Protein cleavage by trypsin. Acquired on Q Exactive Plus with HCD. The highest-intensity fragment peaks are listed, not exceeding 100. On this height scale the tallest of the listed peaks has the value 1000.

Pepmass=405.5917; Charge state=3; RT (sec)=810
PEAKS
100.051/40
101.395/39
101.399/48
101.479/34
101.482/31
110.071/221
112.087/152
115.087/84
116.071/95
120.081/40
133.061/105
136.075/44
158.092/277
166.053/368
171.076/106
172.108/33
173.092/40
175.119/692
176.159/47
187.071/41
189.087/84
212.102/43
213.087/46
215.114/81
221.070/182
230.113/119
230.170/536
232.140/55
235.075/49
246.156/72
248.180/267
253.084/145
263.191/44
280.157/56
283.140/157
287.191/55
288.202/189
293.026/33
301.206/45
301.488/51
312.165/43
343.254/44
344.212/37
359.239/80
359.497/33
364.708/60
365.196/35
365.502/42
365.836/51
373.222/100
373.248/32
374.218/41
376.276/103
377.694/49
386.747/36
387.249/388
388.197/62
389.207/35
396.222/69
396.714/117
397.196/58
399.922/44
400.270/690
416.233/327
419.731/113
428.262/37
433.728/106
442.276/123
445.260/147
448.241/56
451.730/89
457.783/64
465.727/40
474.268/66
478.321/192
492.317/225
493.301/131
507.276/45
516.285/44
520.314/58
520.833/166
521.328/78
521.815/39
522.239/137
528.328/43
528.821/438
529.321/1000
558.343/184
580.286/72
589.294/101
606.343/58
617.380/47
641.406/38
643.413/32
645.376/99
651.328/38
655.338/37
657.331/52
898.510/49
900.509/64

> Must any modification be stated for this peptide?
Yes (a TMT 6/10/11-plex tag on the N-terminus and a TMT 6/10/11-plex tag on K3).

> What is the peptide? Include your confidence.
[+229.1629]-ADK[+229.1629]PIGR
Confidence in the match: 95%

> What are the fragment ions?
imm. R-NH3 (112.087) | y1-NH3 (158.092) | y1 (175.119) | y2-NH3 (215.114) | whole tag (230.170) | y2 (232.140) | b1 (301.206) | b3^2 (387.249) | y5^2 (400.270) | b2 (416.233) | y4 (442.276) | y6^2 (457.783) | b5^2 (492.317) | b6^2 (520.833)